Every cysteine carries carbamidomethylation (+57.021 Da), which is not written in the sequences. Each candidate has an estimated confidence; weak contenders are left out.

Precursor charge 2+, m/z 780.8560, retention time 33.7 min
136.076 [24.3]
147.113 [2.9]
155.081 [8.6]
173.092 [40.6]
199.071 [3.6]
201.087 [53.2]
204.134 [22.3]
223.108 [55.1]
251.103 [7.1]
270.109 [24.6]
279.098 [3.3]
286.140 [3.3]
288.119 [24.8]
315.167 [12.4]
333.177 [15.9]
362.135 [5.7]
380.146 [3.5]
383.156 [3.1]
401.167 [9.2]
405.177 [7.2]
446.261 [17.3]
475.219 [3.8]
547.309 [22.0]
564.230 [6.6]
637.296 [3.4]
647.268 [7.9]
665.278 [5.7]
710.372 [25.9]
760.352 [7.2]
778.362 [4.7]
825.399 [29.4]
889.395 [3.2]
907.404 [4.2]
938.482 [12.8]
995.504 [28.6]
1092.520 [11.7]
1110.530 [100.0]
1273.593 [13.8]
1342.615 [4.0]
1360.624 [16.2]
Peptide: AESYN(deam)GLDYTLEGK (99%)
Mods: deamidation on N5
Theoretical neutral mass: 1559.6991 Da
Matched intensity: 90%
Stretches of unproven order: A1-E2
Peak assignments: 147.113 -> y1, 204.134 -> y2, 333.177 -> y3, 446.261 -> y4, 547.309 -> y5, 710.372 -> y6, 825.399 -> y7, 938.482 -> y8, 995.504 -> y9, 1110.530 -> y10, 1273.593 -> y11, 637.296 -> y11^2, 1360.624 -> y12, 201.087 -> b2, 288.119 -> b3, 315.167 -> y3-H2O, 1092.520 -> y10-H2O, 1342.615 -> y12-H2O, 270.109 -> b3-H2O, 173.092 -> a2, 223.108 -> internal SY-CO, 251.103 -> internal SY, 279.098 -> internal YN(deam), 286.140 -> internal N(deam)GL, 362.135 -> internal ESY-H2O, 380.146 -> internal ESY, 401.167 -> internal N(deam)GLD, 136.076 -> immonium Y

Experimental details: Sample from Flavobacterium johnsoniae UW101. The peptides result from digestion with trypsin. Measurements were performed with Orbitrap Fusion Lumos as the instrument.